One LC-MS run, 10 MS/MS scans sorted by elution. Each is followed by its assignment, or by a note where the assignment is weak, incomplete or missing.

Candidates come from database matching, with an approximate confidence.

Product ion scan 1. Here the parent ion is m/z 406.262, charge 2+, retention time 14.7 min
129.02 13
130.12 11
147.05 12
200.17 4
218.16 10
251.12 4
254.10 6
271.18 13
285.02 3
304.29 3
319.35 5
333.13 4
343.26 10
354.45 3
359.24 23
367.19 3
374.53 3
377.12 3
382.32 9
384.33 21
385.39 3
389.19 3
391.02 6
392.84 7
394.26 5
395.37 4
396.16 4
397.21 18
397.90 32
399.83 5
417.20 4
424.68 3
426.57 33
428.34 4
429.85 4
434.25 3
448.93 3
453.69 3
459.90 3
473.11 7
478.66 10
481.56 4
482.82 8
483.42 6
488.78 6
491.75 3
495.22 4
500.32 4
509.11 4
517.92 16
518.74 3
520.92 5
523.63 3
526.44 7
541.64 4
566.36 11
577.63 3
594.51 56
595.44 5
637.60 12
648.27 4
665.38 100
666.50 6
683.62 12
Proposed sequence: NRIPLAK - tentative
Annotated peaks:
* 129.02 = y1-H2O
* 147.05 = y1
* 200.17 = y2-H2O
* 218.16 = y2
* 254.10 = b2-NH3
* 271.18 = b2
* 367.19 = b3-NH3
* 384.33 = b3
* 385.39 = b3 13C
* 397.21 = p-H2O^2
* 428.34 = y4
* 566.36 = a5
* 594.51 = b5
* 595.44 = b5 13C
* 665.38 = b6
* 666.50 = b6 13C

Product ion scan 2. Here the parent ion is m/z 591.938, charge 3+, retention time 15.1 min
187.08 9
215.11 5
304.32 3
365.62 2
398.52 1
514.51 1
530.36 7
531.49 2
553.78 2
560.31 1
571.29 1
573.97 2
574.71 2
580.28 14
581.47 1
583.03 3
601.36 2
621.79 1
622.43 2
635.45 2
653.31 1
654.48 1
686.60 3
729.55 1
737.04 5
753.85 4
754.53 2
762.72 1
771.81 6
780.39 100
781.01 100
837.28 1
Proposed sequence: VFFC(cam)NSGAEAC(cam)EAALK - tentative
Annotated peaks:
* 553.78 = y11^2

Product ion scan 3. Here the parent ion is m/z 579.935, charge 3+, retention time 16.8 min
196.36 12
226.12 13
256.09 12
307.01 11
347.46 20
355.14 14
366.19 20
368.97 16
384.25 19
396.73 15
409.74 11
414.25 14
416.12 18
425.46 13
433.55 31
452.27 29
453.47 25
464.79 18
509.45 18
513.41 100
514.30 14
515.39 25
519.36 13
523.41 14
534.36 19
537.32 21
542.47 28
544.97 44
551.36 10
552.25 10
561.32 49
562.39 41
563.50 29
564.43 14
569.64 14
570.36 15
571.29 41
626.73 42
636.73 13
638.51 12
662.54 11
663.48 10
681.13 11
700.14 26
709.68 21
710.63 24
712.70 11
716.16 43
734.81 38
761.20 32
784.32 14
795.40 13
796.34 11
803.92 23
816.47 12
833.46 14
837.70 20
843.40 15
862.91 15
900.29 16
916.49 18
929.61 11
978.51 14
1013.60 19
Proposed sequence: unassigned

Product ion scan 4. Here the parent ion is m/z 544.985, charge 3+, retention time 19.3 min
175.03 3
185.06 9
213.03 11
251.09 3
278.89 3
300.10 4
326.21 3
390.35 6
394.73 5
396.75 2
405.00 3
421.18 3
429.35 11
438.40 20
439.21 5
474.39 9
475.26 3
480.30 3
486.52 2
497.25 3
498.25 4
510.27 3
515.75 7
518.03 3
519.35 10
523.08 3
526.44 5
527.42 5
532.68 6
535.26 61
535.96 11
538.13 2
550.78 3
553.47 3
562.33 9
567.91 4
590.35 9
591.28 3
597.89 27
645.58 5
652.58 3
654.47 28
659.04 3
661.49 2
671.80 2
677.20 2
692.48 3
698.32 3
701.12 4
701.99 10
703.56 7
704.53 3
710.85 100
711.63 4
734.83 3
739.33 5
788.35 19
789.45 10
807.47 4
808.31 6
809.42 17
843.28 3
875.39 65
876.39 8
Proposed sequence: IVIIASDHTRPVPSK - tentative
Annotated peaks:
* 185.06 = a2
* 213.03 = b2
* 326.21 = b3
* 474.39 = y13^3
* 527.42 = y5
* 562.33 = y10^2
* 597.89 = y11^2
* 654.47 = y12^2
* 701.99 = y13-H2O^2
* 710.85 = y13^2

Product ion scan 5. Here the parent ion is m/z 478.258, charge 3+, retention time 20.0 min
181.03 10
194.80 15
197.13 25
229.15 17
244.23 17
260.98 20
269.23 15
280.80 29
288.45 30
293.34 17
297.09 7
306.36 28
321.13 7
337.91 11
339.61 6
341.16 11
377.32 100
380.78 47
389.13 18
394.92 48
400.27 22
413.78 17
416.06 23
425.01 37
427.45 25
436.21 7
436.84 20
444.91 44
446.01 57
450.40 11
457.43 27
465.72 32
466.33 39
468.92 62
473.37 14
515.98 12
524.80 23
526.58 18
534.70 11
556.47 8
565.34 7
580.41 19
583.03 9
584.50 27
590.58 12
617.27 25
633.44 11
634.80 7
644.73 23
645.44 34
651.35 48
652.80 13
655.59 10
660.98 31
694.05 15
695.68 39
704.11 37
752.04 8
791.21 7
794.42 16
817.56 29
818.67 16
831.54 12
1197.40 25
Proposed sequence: none found

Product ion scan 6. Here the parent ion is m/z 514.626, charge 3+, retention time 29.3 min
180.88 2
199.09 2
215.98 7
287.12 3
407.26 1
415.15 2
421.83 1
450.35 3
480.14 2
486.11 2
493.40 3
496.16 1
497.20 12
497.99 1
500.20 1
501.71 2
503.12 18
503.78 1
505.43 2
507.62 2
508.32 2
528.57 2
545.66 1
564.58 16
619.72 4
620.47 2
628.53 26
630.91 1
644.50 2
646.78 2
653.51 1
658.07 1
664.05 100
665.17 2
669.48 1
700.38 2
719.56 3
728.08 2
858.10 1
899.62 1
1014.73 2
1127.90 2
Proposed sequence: SQAQIDAAIVKIER - firm
Annotated peaks:
* 215.98 = b2
* 450.35 = y8^2
* 564.58 = y10^2
* 628.53 = y11^2
* 644.50 = y5
* 664.05 = y12^2

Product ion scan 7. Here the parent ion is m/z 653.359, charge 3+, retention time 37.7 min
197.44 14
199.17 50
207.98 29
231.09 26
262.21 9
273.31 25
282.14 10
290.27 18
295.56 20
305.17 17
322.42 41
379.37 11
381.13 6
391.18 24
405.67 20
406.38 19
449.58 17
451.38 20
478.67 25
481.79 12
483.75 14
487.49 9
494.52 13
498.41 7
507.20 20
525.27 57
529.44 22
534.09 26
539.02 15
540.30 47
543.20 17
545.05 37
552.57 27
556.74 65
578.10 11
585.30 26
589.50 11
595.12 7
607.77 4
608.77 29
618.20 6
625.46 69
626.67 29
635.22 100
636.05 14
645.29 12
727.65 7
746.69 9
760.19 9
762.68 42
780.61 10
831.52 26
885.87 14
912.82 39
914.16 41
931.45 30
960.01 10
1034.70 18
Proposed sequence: unassigned

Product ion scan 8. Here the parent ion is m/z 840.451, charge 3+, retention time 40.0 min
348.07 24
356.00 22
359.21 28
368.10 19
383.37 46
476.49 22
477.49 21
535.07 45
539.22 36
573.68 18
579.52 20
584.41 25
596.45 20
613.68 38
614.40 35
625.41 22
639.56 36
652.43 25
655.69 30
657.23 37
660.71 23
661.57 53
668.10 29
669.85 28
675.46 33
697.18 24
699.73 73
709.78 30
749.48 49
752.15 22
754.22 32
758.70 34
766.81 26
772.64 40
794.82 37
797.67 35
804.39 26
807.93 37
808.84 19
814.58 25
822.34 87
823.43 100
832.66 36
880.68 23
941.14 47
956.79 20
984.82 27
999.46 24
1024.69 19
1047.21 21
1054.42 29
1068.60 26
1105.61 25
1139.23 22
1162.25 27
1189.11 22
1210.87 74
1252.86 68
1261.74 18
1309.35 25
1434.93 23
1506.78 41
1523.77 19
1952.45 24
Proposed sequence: no peptide assigned

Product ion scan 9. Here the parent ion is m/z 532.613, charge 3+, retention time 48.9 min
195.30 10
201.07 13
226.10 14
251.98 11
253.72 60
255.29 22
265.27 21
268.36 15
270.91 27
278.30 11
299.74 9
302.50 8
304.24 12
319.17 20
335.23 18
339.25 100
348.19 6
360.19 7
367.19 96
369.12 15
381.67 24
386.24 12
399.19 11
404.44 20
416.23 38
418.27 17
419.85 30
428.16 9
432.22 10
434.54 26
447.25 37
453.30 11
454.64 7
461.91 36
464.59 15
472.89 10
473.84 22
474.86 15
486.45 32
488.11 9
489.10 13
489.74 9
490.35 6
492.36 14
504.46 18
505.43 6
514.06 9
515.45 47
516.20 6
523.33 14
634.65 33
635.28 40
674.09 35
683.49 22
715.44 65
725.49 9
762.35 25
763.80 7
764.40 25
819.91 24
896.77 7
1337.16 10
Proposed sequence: not identified

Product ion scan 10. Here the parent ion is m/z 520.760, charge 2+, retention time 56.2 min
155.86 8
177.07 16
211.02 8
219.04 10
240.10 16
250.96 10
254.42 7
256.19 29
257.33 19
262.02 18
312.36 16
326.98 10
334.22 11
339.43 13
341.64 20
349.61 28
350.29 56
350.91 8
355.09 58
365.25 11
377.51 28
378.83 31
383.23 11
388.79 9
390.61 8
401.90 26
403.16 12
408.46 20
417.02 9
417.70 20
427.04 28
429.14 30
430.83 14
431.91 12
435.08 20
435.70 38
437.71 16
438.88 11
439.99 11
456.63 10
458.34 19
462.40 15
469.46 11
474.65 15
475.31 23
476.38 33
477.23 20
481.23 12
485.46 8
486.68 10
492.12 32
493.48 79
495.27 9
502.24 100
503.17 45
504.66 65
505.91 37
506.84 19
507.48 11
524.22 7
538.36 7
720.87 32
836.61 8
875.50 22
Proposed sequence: unknown

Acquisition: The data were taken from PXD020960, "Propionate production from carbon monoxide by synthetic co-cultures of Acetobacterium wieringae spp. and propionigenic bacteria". Organisms in this study: Acetobacterium wieringae and Anaerotignum neopropionicum DSM 3847. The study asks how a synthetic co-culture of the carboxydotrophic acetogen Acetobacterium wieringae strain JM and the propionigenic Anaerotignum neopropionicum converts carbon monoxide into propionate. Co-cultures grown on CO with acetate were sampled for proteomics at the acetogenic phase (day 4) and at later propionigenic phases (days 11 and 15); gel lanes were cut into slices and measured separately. Experimental condition: strain: Acetobacterium wieringae strain JM + Anaerotignum neopropionicum DSM 3847; material: cell pellet; treatment: carbon monoxide with 20 mM acetate; medium: basal medium with 1 mM formate, 0.1 g/L yeast extract, 20 mM acetate, CO/N2/CO2 (50:30:20) headspace; time: day 15; extract: SDS lysate, in-gel trypsin digest; fraction: gel slice 1. Protease for the digest: trypsin. Spectra were acquired by CID fragmentation; the instrument was LTQ Orbitrap. Fragment m/z values are accurate only to about 0.5.